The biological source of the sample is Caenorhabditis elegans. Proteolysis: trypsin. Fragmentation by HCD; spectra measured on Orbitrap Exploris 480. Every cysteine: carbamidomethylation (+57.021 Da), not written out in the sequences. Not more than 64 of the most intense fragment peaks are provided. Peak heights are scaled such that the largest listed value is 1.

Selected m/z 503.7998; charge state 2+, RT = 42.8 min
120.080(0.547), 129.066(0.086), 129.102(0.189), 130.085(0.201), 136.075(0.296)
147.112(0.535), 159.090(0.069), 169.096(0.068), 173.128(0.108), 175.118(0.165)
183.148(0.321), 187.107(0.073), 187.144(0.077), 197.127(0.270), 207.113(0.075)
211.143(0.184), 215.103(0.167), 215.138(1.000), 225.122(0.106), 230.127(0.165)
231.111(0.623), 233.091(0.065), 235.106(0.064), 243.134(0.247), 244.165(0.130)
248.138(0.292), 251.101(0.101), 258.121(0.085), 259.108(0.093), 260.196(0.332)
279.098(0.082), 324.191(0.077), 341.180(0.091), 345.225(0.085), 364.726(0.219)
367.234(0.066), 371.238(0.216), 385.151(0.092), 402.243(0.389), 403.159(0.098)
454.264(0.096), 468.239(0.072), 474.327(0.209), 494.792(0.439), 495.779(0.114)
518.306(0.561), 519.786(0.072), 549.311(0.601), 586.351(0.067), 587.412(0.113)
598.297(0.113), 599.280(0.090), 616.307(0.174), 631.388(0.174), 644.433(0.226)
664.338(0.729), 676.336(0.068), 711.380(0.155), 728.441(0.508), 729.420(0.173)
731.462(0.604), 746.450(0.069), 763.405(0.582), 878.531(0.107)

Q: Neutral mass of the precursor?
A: 1005.585 Da. Working: subtract the proton mass 1.00728 from the m/z, then multiply by 2.

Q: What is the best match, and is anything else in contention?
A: QFSGLTIIK - 99%

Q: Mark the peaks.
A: {"120.080": "immonium F", "129.102": "y1-H2O", "130.085": "y1-NH3", "147.112": "y1", "248.138": "a2", "258.121": "b2-H2O", "259.108": "b2-NH3", "260.196": "y2", "403.159": "b4-NH3", "474.327": "y4", "494.792": "precursor-H2O++", "587.412": "y5", "616.307": "b6-H2O", "644.433": "y6", "731.462": "y7", "878.531": "y8"}

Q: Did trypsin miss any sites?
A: Zero missed sites.

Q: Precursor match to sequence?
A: Error -0.8 ppm vs. calculated m/z 503.8002.